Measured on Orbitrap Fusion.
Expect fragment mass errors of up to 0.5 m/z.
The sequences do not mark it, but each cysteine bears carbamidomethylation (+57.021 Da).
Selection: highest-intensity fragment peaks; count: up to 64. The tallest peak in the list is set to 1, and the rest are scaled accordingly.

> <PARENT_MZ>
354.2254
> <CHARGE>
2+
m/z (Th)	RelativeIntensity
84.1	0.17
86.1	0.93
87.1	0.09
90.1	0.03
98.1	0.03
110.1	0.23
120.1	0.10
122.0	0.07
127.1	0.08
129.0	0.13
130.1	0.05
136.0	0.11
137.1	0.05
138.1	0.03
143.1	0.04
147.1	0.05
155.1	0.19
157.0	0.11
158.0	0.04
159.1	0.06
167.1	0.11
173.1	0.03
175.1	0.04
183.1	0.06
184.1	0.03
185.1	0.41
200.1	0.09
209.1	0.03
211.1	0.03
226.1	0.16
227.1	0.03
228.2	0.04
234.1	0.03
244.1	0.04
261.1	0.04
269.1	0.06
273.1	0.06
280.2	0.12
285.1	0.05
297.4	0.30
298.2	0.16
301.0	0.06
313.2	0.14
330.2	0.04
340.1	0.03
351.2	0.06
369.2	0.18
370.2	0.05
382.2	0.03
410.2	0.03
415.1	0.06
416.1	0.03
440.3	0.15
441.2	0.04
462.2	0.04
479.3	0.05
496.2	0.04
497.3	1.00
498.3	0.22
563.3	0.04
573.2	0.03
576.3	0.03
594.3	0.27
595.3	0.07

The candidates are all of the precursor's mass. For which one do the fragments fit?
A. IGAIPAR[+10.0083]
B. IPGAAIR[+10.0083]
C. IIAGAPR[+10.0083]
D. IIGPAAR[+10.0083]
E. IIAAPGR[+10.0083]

Pick B, IPGAAIR[+10.0083]. Ion matches (b and y): 5 for A, 9 for B, 6 for C, 4 for D and 7 for E.

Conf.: near certain
What each peak is:
mz,ion
185.1,y1
298.2,y2
369.2,y3
440.3,y4
497.3,y5
594.3,y6
211.1,b2
410.2,b5
167.1,y1-H2O
280.2,y2-H2O
183.1,a2
370.2,y3 isotope
441.2,y4 isotope
498.3,y5 isotope
595.3,y6 isotope